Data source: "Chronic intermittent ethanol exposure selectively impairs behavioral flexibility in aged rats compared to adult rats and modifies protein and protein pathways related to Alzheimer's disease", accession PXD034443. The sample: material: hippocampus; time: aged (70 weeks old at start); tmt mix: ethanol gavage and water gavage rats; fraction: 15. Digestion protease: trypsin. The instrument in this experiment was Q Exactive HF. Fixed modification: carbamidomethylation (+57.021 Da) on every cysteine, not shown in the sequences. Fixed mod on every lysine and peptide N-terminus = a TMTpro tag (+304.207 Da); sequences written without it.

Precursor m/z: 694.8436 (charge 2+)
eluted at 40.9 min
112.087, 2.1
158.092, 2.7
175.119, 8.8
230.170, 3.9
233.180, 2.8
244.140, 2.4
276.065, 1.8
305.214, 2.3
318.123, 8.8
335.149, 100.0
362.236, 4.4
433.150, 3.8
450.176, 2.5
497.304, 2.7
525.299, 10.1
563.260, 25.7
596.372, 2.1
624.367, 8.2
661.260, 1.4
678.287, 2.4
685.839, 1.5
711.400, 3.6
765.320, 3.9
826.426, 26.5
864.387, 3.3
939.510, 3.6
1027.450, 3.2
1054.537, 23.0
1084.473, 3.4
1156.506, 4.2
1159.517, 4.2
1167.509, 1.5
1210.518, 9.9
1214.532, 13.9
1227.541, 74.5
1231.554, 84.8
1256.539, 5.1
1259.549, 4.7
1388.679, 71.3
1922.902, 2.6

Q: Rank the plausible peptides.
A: GYVSDIDCR (almost certain, 99%)

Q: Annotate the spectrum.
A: immonium R-NH3 at 112.087, y1-NH3 at 158.092, y1 at 175.119, internal DC at 276.065, cleaved tag at 305.214, y2-NH3 at 318.123, y2 at 335.149, b1 at 362.236, y3-NH3 at 433.150, y3 at 450.176, a2 at 497.304, b2 at 525.299, y4 at 563.260, a3 at 596.372, b3 at 624.367, y5-NH3 at 661.260, y5 at 678.287, parent-H2O^2 at 685.839, b4 at 711.400, y6 at 765.320, b5 at 826.426, y7 at 864.387, b6 at 939.510, y8 at 1027.450, b7 at 1054.537, parent at 1388.679

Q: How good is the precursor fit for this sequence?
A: Using the theoretical m/z of 694.8436, one obtains an error of 0.0 ppm.

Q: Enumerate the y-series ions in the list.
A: y1, y2, y3, y4, y5, y6, y7 and y8.

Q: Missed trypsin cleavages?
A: No site was missed.

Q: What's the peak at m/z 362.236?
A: The peak at m/z 362.236 comes from b1, that is, the first residue (G), charge 1+.